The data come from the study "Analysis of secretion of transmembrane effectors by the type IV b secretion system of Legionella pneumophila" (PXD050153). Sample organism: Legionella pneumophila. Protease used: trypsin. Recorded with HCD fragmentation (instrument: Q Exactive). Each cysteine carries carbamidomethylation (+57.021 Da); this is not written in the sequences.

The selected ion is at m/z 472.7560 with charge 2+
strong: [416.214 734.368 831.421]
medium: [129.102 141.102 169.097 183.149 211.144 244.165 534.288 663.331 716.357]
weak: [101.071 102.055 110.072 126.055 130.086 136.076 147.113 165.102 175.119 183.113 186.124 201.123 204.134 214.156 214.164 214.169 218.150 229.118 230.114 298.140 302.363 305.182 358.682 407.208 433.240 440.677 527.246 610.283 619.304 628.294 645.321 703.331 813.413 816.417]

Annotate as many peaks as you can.
y8²⁺ 416.214; y7 734.368; y8 831.421; y6 663.331; y1-H2O 129.102; internal PA 169.097; internal PA-CO 141.102; y5 534.288; a2 183.149; y7-H2O 716.357; b2 211.144; y3 305.182; internal PAE 298.140; y1 147.113; y8-H2O²⁺ 407.208; y2 204.134; y1-NH3 130.086; y7-H2O²⁺ 358.682; y6-H2O 645.321; internal TQ 230.114; y2-H2O 186.124; internal PAETQ 527.246; y8-H2O 813.413; y4 433.240; Imm-E 102.055; internal PAETQT 628.294; Imm-Q 101.071

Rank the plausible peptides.
IPAETQTGK [0.99]

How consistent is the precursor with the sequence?
The expected m/z is 472.7560, making the error 0.0 ppm.

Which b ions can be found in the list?
b2.

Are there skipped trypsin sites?
The peptide contains none.